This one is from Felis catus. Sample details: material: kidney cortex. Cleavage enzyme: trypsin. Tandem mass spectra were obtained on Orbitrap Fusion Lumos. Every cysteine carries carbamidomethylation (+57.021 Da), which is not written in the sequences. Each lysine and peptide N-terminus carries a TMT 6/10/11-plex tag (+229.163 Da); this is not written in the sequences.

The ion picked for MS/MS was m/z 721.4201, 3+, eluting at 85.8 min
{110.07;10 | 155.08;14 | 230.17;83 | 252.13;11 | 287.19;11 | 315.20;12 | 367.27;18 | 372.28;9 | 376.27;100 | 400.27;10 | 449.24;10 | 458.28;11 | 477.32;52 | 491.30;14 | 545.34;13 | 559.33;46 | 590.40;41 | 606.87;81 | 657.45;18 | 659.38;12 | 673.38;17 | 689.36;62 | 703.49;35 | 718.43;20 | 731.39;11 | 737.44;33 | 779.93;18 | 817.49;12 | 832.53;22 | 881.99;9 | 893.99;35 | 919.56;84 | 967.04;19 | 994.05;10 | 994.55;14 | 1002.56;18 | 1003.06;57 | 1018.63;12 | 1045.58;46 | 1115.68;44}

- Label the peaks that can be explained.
  230.17 whole tag
287.19 b1
372.28 a2
376.27 y1
400.27 b2
491.30 y2
559.33 b7++
673.38 b9++
689.36 b5
718.43 y4
737.44 y9++
779.93 b11++
817.49 y5
881.99 y12++
893.99 b13++
1045.58 y7

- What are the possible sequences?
  1) GLSSDAKPMVNLDK [99%]

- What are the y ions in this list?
  y1, y2, y4, y5, y7, y9 and y12.